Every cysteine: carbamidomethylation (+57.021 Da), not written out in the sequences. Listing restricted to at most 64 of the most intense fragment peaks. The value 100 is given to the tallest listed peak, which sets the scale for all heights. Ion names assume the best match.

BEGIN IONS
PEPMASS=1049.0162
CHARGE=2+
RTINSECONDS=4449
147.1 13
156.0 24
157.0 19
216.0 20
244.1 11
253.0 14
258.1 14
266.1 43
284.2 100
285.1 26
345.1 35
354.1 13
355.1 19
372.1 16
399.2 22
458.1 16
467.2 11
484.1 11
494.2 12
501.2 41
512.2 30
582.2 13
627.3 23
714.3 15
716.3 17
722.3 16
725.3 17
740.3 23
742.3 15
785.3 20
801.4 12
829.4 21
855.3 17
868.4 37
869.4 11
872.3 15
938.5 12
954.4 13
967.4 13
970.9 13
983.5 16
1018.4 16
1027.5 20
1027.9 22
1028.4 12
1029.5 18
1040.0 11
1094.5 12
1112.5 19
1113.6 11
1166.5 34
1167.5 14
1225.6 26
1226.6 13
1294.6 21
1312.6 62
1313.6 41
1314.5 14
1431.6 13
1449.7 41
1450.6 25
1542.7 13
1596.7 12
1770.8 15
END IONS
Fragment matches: 147.1: y1 +K | 284.2: y2 +H | 399.2: y3 +D | 512.2: y4 +L | 627.3: y5 +D | 740.3: y6 +L | 868.4: y7 +K | 983.5: y8 +D | 1112.5: y9 +E | 1225.6: y10 +L | 1312.6: y11 +S | 1449.7: y12 +H | 725.3: y12(2+) | 1596.7: y13 +F | 970.9: y16(2+) +SQE | 157.0: b1 +(+43.01)-L | 244.1: b2 +S | 372.1: b3 +Q | 501.2: b4 +E | 785.3: b6 +FH | 872.3: b7 +S | 266.1: y2-H2O | 494.2: y4-H2O | 722.3: y6-H2O | 1094.5: y9-H2O | 1431.6: y12-H2O | 354.1: b3-H2O | 355.1: b3-NH3 | 484.1: b4-NH3 | 855.3: b7-NH3 | 967.4: b8-H2O | 216.0: a2 | 1040.0: parent-H2O(2+) | 869.4: y7+i | 1113.6: y9+i | 1226.6: y10+i | 1313.6: y11+i | 1450.6: y12+i
Peptide candidates:
* (+43.01)-LSQEFHSLEDKLDLDHK - 90%
Modified residues: carbamylation on the N-terminus | Formula: C91H141N25O32 | Bond coverage: 16 of 16 | Neutral mass: 2096.018 Da

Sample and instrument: The protease here was trypsin. Fragmentation was carried out by HCD. The fragment scans are low resolution (about ±0.5 m/z).